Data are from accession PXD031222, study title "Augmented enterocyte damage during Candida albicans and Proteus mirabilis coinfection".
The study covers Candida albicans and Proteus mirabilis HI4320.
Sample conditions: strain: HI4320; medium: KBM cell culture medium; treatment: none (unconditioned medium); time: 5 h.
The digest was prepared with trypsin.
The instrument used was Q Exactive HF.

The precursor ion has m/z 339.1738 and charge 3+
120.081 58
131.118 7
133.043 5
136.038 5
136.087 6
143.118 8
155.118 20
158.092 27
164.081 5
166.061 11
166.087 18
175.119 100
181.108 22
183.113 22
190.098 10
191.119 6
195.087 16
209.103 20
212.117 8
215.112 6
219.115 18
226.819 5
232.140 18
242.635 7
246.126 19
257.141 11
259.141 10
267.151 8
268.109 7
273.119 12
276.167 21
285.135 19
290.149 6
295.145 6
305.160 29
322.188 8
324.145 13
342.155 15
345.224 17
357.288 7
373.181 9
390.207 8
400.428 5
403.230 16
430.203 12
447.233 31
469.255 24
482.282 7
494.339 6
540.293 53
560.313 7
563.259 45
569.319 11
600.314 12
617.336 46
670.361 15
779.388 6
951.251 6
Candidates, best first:
1. GGFHGLGNTR, very high
Modified residues: none | Error: +0.0 ppm | Bonds covered: 6 of 9 | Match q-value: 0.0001 | Protein match: GTPase Obg (obg, B4F2A8) | Species: Proteus mirabilis | Residues the ladder does not order: G1-H4
Fragment matches:
y1: 175.12
immonium F: 120.08
y6: 617.34
y4: 447.23
y1-17: 158.09
y2: 276.17
internal-GFH: 342.16
y6-17: 600.31
y4-17: 430.20
internal-GNT: 273.12
y2-17: 259.14
y3-17: 373.18
y3: 390.21
y5: 560.31
y4-18(2+): 215.11